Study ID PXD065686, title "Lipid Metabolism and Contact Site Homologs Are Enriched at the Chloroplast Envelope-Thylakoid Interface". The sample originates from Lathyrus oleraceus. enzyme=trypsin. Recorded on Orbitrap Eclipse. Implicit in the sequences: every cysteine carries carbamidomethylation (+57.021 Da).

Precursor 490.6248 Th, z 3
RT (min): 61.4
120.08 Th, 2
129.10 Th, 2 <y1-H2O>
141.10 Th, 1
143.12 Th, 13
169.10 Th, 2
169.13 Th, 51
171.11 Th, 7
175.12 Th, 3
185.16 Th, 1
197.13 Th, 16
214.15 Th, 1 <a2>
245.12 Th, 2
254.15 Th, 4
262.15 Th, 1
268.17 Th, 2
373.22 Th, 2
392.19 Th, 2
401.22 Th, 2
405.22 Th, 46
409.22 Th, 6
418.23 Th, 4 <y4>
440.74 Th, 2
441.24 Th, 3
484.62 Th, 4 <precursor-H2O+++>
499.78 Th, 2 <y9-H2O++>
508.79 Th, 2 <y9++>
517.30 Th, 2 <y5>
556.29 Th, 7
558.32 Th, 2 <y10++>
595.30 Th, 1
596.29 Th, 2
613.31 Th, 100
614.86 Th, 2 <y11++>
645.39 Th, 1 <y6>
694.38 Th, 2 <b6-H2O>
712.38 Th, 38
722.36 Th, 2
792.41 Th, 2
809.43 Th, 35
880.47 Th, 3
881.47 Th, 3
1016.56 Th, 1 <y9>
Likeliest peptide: QILVEELKVPSSK (secure, 99%)
Mods: none; Chemical formula: C66H116N16O21; Calculated mass: 1468.8501 Da; Error: +1.7 ppm; Matched intensity: 7%; Cleavages seen: 6 of 12; From protein: Uncharacterized protein (KIW84_025146, A0A9D4YID1); Residues: 257-269; Neutral mass: 1468.853 Da; Residues whose order the peaks leave open: Q1-I2, E5-L7, P10-K13
Probably co-isolated: VAPVGFFSR, charge 2, m/z 490.27; its peaks: b2 171.11, y1 175.12, y2 262.15, b3 268.17, y3 409.22, y4 556.29, y5 613.31, y6 712.38, y7 809.43, y8 880.47